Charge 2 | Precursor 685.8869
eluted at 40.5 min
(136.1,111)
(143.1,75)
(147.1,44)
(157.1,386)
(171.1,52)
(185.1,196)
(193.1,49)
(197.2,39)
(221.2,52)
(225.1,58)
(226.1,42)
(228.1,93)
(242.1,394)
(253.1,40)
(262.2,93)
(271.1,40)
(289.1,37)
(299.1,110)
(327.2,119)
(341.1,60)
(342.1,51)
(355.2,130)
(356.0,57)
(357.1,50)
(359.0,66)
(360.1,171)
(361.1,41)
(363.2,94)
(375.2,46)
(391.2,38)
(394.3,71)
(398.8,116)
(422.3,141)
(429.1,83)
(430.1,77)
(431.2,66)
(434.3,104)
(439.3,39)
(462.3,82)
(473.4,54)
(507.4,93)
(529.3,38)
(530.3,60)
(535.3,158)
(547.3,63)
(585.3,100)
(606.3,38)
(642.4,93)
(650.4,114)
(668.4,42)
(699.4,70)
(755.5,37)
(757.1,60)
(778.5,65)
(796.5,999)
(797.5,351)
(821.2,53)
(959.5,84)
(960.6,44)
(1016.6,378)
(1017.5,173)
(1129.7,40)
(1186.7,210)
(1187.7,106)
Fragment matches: 136.1 is immonium Y, 147.1 is y1, 157.1 is a2, 185.1 is b2, 242.1 is b3, 262.2 is y2, 327.2 is a4, 355.2 is b4, 375.2 is y3, 394.3 is b5-18, 398.8 is y8^2+, 547.3 is a6, 585.3 is y5, 642.4 is y6, 650.4 is y13^2+, 699.4 is y7, 778.5 is y8-18, 796.5 is y8, 797.5 is y8 M+1, 959.5 is y9, 960.6 is y9 M+1, 1016.6 is y10, 1017.5 is y10 M+1, 1129.7 is y11, 1186.7 is y12, 1187.7 is y12 M+1
Possible identities:
#1 AIGLGYPGGPLIDK	very strong
Chemical formula: C64H103N15O18
Share of listed intensity explained: 64%
From protein: tRNA N6-adenosine threonylcarbamoyltransferase (tsaD, B8I8F9)
Order not fixed by the main ion series: P10-L11

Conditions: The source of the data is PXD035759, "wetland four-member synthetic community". The sample: organism: Ruminiclostridium cellulolyticum + Desulfovibrio vulgaris + Methanospirillum hungatei + Methanosaeta concilii; strain: H10 + Hildenborough + JF-1 + GP6; material: cells (quad-culture cell pellet); medium: modified VM medium with 10 g/L cellulose. Protease used: trypsin. Setup: LTQ Orbitrap Elite, HCD. The fragment scans are low resolution (about ±0.5 m/z).